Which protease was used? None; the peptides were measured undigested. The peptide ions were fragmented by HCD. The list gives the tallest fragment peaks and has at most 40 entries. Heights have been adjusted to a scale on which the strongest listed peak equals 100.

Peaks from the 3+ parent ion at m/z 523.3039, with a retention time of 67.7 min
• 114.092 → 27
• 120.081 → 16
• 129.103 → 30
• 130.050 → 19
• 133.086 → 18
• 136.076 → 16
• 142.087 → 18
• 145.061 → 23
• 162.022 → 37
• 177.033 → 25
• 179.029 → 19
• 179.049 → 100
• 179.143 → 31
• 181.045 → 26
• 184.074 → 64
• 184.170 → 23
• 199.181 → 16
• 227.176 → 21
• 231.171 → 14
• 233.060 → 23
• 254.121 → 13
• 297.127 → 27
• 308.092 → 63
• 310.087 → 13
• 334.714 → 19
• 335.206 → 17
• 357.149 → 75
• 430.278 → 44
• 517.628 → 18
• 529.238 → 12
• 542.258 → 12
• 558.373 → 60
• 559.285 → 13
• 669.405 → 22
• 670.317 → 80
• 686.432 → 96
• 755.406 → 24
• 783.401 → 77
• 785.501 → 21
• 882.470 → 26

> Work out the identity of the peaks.
m/z 114.092: a(1)
m/z 142.087: b(1)
m/z 335.206: y(6)-NH3 2+
m/z 430.278: y(4)
m/z 517.628: precursor-NH3 3+
m/z 529.238: int(DREQ)
m/z 542.258: b(4)
m/z 558.373: y(5)
m/z 669.405: y(6)-NH3
m/z 670.317: b(5)
m/z 686.432: y(6)
m/z 755.406: a(6)
m/z 783.401: b(6)
m/z 785.501: y(7)
m/z 882.470: b(7)

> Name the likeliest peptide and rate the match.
{"(+42.01)-VDREQLVQKARLA": "99%"}

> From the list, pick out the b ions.
b1, b4, b5, b6 and b7.

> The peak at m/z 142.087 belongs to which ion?
m/z: 142.087 | Ion: b(1) | Description: the first residue (V), charge 1+

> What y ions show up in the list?
y4, y5, y6 and y7.

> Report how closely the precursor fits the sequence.
The error is +3.6 ppm, given a calculated m/z of 523.3020.